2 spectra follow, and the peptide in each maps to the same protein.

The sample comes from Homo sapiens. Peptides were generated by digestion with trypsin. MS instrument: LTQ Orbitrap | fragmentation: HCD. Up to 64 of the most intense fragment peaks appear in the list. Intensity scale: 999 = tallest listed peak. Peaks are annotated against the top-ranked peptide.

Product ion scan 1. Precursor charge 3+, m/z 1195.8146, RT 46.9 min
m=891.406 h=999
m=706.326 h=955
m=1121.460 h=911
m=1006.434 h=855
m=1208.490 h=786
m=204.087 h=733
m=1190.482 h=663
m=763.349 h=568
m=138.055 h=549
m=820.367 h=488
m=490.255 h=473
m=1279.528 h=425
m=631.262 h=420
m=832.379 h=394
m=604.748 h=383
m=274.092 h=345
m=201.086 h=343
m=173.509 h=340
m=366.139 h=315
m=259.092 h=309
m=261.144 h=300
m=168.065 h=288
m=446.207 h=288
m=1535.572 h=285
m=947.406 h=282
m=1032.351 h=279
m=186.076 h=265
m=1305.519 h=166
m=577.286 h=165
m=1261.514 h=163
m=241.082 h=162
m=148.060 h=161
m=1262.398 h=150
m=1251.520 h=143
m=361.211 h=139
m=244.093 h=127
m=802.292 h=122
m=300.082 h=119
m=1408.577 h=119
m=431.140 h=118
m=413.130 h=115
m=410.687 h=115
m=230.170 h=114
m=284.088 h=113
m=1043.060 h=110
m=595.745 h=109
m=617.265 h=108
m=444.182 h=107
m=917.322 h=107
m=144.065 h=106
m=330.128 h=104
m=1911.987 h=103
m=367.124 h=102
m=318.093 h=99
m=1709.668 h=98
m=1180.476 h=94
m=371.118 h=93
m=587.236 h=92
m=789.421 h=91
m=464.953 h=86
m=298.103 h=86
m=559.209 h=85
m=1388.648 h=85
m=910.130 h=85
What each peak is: 148.060 = y1 | 201.086 = AE internal | 230.170 = cleaved tag | 241.082 = EE-H2O internal | 244.093 = NE internal | 259.092 = EE internal | 261.144 = y2 | 300.082 = DDS-H2O internal | 318.093 = DDS internal | 330.128 = AEE internal | 361.211 = b1 | 431.140 = EEGD internal | 444.182 = DRGD internal | 490.255 = b2 | 577.286 = b3 | 587.236 = y10-NH3 2+ | 595.745 = y10 2+ | 706.326 = b4 | 763.349 = b5 | 820.367 = b6 | 832.379 = y7 | 891.406 = b7 | 947.406 = y8 | 1006.434 = b8 | 1121.460 = b9 | 1180.476 = y21-H2O 2+ | 1190.482 = y10 | 1208.490 = b10 | 1261.514 = b11-H2O | 1279.528 = b11 | 1305.519 = y11 | 1408.577 = b12 | 1535.572 = y13 | 1709.668 = b15
Peptide call: [TMT6plex]-MESEGGADDSAEEGDLLDDDDNEDRGDDQLE [0.99]

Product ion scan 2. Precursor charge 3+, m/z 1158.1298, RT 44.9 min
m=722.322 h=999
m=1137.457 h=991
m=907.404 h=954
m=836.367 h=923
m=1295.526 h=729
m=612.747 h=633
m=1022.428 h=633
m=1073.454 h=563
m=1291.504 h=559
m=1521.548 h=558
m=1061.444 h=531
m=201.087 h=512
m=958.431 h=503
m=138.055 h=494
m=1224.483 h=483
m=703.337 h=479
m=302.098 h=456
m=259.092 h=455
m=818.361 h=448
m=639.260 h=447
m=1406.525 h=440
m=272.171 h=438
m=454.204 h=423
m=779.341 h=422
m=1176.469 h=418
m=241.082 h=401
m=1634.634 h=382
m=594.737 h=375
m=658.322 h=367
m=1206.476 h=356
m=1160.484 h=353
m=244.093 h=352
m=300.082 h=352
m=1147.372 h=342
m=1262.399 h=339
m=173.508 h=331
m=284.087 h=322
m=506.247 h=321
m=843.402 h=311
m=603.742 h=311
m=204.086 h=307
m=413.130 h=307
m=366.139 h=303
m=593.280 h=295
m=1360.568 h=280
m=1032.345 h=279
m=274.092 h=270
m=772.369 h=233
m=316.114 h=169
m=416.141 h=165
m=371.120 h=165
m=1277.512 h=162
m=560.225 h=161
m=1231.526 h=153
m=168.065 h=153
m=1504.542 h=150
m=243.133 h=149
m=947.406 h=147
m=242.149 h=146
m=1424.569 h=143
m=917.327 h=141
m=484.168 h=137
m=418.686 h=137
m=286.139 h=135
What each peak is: 201.087 = AE internal | 241.082 = EE-H2O internal | 242.149 = y2-H2O | 243.133 = y2-NH3 | 244.093 = NE internal | 259.092 = EE internal | 286.139 = GDL internal | 302.098 = ADD internal | 316.114 = EEG internal | 416.141 = GDDQ internal | 506.247 = b2 | 593.280 = b3 | 658.322 = b4-CH4SO | 703.337 = y6 | 722.322 = b4 | 772.369 = b6-CH4SO | 779.341 = b5 | 818.361 = y7 | 836.367 = b6 | 843.402 = b7-CH4SO | 907.404 = b7 | 947.406 = y8 | 958.431 = b8-CH4SO | 1022.428 = b8 | 1061.444 = y9 | 1073.454 = b9-CH4SO | 1137.457 = b9 | 1160.484 = b10-CH4SO | 1176.469 = y10 | 1206.476 = b10-H2O | 1224.483 = b10 | 1231.526 = b11-CH4SO | 1277.512 = b11-H2O | 1291.504 = y11 | 1295.526 = b11 | 1360.568 = b12-CH4SO | 1406.525 = y12 | 1424.569 = b12 | 1504.542 = y13-NH3 | 1521.548 = y13 | 1634.634 = y14
Peptide call: [TMT6plex]-M[Oxidation]ESEGGADDSAEEGDLLDDDDNEDRGDDQL [0.99]

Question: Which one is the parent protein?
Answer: Heterogeneous nuclear ribonucleoproteins C1/C2 (HNRNPC, P07910).

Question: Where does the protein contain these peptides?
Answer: MESEGGADDSAEEGDLLDDDDNEDRGDDQL (251-280), MESEGGADDSAEEGDLLDDDDNEDRGDDQLE (251-281).

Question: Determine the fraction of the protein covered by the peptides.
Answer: 31 of its 306 residues (10%).